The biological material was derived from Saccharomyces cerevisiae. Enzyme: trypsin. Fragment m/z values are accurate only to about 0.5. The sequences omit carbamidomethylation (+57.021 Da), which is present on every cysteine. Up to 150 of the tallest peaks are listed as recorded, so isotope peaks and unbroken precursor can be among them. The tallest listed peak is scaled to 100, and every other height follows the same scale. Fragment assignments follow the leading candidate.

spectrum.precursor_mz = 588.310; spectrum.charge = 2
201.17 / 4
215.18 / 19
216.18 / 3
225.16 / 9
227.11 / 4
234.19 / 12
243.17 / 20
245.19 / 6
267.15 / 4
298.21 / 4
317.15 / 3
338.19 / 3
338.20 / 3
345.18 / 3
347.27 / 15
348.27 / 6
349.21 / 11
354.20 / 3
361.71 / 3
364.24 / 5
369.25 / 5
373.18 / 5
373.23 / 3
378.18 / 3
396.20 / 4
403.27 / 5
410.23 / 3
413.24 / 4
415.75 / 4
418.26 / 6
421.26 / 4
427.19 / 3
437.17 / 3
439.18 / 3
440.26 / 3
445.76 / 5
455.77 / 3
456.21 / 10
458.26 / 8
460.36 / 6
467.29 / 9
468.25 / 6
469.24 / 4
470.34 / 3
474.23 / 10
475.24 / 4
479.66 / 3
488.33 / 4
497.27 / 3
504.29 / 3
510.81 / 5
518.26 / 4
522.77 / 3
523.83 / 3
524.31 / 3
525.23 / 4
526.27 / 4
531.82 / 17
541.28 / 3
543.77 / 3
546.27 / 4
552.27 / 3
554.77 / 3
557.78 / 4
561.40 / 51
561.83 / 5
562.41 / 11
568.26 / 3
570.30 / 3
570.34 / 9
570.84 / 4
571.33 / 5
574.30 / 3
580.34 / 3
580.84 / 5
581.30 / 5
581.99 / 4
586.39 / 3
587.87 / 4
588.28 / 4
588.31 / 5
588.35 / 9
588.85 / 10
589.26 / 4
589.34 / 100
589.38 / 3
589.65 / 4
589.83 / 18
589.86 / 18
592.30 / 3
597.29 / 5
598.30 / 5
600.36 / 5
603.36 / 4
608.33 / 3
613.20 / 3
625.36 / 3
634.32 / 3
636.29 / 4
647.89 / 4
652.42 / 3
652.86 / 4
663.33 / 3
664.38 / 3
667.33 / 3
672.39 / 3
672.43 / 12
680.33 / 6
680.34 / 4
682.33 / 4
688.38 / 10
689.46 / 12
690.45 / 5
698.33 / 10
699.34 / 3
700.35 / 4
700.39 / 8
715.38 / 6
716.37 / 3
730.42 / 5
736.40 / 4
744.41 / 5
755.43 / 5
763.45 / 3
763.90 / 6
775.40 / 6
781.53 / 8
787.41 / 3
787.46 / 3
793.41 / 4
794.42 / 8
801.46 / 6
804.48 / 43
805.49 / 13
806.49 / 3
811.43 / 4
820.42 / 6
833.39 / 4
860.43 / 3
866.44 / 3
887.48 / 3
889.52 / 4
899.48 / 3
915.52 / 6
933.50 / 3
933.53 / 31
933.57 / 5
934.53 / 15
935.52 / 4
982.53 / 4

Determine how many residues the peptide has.
10 residues in total.

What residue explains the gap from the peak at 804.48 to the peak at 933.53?
Delta = 129.05; match: glutamate (E) (residue mass 129.04).

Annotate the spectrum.
y2 +SK at 234.19, y3 +I at 347.27, y4 +I at 460.36, y5 +T at 561.40, y6 +Q at 689.46, y7 +D at 804.48, y8 +E at 933.53, y8^2+ at 467.29, b2 +EL at 243.17, y6-NH3 at 672.43, y7-NH3 at 787.46, y8-H2O at 915.52, b2-H2O at 225.16, b3-H2O at 354.20, b5-H2O at 597.29, b6-H2O at 698.33, b7-H2O at 811.43, a2 at 215.18, y6 isotope at 690.45, y7 isotope at 805.49

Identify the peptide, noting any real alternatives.
  ELEDQTIISK | 99%

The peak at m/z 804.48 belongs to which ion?
Identity of m/z 804.48: y7 - the last 7 residues (DQTIISK), charge 1+.

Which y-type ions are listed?
y2, y3, y4, y5, y6, y7 and y8.

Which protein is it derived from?
Plasma membrane-associated coenzyme Q6 reductase PGA3 (PGA3, Q12746), residues 76 to 85.

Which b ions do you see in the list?
b2.